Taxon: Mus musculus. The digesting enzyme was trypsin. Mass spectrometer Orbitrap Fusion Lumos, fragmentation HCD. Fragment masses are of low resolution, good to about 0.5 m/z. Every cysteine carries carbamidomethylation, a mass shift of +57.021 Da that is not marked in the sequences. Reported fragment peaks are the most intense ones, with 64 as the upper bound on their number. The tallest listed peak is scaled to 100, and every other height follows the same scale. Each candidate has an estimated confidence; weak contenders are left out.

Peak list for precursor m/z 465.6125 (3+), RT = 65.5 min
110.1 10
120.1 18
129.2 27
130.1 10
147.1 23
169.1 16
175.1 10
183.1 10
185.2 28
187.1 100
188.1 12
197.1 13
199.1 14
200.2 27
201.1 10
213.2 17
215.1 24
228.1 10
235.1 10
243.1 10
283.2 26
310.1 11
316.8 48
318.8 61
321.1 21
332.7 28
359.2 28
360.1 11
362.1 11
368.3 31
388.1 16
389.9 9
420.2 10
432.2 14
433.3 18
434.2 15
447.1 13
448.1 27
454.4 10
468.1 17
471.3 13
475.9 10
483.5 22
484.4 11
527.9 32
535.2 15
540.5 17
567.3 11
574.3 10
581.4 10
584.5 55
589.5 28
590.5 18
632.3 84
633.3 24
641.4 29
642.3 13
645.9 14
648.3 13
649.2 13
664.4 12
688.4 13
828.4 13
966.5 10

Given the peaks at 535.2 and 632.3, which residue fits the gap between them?
Observed 97.1, residue mass 97.1, matched to proline (P).

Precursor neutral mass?
1393.816 Da. Working: subtract the proton mass 1.00728 from the m/z, then multiply by 3.

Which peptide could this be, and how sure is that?
* VPLKEPVPTISSK - 0.99

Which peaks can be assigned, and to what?
  147.1 y1
  169.1 a2
  197.1 b2
  310.1 b3
  316.8 y6^2
  321.1 y3
  332.7 b6^2
  535.2 y5
  567.3 b5
  581.4 b11^2
  632.3 y6
  633.3 y6 M+1
  648.3 y12^2
  664.4 b6
  828.4 y8

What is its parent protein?
Teashirt homolog 2 (Tshz2, Q68FE9), residues 304 to 316.

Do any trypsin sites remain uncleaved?
Cleavage did not occur after K4; the total is 1.